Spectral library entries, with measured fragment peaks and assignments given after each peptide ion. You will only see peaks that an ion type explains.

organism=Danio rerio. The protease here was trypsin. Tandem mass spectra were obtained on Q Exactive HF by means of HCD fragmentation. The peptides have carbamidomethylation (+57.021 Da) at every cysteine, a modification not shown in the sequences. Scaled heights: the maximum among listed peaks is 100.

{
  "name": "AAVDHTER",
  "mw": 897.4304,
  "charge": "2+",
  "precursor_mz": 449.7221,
  "masses": [110.0720, 115.0872, 143.0820, 143.1183, 171.1130, 175.1193, 187.1090, 215.1036, 242.1521, 253.0950, 262.6330, 271.6379, 304.1645, 320.1468, 329.1520, 352.1638, 357.1799, 369.6799, 378.6866, 405.2087, 414.2044, 440.7143, 466.2440, 494.2383, 524.2608, 542.2687, 639.2940, 640.2751, 657.2966, 738.3588, 756.3662, 827.4138],
  "heights": [35, 42, 44, 29, 11, 30, 6, 3, 6, 6, 11, 38, 13, 15, 34, 4, 4, 18, 43, 35, 39, 9, 5, 5, 5, 67, 6, 5, 100, 5, 52, 8],
  "assignment": ["imm(H)", "a2", "b2", "internal-AV-CO", "internal-AV", "y1", "internal-VD-CO", "internal-VD", "b3", "internal-DH", "y4-H2O 2+", "y4 2+", "y2", "y5-H2O 2+", "y5 2+", "internal-VDH", "b4", "y6-H2O 2+", "y6 2+", "y3", "y7 2+", "p-H2O 2+", "a5", "b5", "y4-H2O", "y4", "y5-H2O", "y5-NH3", "y5", "y6-H2O", "y6", "y7"]
}
Assignment confidence: very high, 99%

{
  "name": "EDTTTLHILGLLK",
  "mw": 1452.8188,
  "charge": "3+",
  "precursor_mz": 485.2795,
  "masses": [110.0716, 129.1023, 130.0862, 147.1129, 187.1446, 217.0818, 223.1548, 227.0664, 251.1508, 260.1976, 328.1137, 397.2693, 453.2425, 453.8139, 504.3361, 543.3854, 554.8560, 656.4697, 793.5275, 906.6093],
  "heights": [55, 59, 58, 78, 34, 22, 26, 37, 32, 56, 19, 100, 24, 34, 63, 60, 47, 60, 55, 21],
  "assignment": ["imm(H)", "y1-H2O", "y1-NH3", "y1", "y3 2+", "a2", "internal-LH-CO", "b2-H2O", "internal-LH", "y2", "b3-H2O", "y7 2+", "internal-TTLH", "y8 2+", "y9 2+", "y5", "y10 2+", "y6", "y7", "y8"]
}
Assignment confidence: very high, 99%

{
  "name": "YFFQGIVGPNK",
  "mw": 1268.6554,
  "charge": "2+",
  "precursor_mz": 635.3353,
  "masses": [120.0812, 129.1028, 130.0866, 136.0760, 147.1129, 261.1550, 283.1439, 311.1386, 415.2321, 514.3010, 684.4052, 959.5246],
  "heights": [82, 60, 23, 100, 30, 11, 48, 20, 18, 16, 25, 23],
  "assignment": ["imm(F)", "y1-H2O", "y1-NH3", "imm(Y)", "y1", "y2", "a2", "b2", "y4", "y5", "y7", "y9"]
}
Assignment confidence: very high, 99%

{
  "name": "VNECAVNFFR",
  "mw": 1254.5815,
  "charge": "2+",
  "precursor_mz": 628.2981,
  "masses": [120.0813, 133.0437, 158.0926, 175.1193, 186.1231, 197.0924, 214.1194, 216.0983, 226.0825, 244.0928, 322.1871, 325.1519, 326.1358, 343.1617, 404.1249, 469.2569, 583.3019, 682.3682, 753.4050, 913.4368, 1024.4644, 1042.4794, 1139.4949, 1156.5316],
  "heights": [26, 9, 8, 26, 11, 20, 57, 17, 11, 18, 17, 8, 12, 29, 7, 13, 69, 63, 89, 100, 9, 84, 10, 28],
  "assignment": ["imm(F)", "imm(C(cam))", "y1-NH3", "y1", "a2", "b2-NH3", "b2", "internal-NE-CO", "internal-NE-H2O", "internal-NE", "y2", "b3-H2O", "b3-NH3", "b3", "internal-NEC", "y3", "y4", "y5", "y6", "y7", "y8-H2O", "y8", "y9-NH3", "y9"]
}
Assignment confidence: very high, 99%